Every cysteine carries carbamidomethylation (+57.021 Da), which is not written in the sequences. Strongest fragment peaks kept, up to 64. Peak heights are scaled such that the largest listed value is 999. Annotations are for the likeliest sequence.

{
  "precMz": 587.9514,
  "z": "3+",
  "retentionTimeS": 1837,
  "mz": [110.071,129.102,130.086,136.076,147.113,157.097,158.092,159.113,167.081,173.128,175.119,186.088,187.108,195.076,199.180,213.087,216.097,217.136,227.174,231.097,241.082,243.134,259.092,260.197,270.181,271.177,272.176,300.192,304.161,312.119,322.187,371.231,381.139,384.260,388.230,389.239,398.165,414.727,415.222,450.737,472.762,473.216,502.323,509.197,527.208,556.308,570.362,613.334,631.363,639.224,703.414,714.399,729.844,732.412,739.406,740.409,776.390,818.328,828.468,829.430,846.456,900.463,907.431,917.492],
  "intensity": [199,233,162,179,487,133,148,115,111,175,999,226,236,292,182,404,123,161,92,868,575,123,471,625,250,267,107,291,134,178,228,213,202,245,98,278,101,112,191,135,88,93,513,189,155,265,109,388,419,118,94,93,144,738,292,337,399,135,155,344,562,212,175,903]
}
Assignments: 175.119: y1 +R, 304.161: y2 +E, 472.762: y7^2, 818.328: b6, 729.844: b11^2, 158.092: y1-17, 136.076: immonium Y
Best candidate: (-17.03)-QYREEELLREEER
Confidence in the match: strong
Calculated monoisotopic mass: 1760.8329 Da
Matched intensity: 11%
Bonds covered: 3 of 12
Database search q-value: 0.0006
Protein: Trichohyalin (TCHH, A0A3Q1LZM5)
Taxon: Bos taurus
Neutral mass: 1760.832 Da

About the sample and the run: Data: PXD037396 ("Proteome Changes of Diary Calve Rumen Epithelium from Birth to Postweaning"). Organism(s): Bos taurus. Sample details: strain: Holstein; material: rumen epithelium. The proteins underwent trypsin digestion. The measurements used Q Exactive HF as the mass spectrometer and HCD for fragmentation.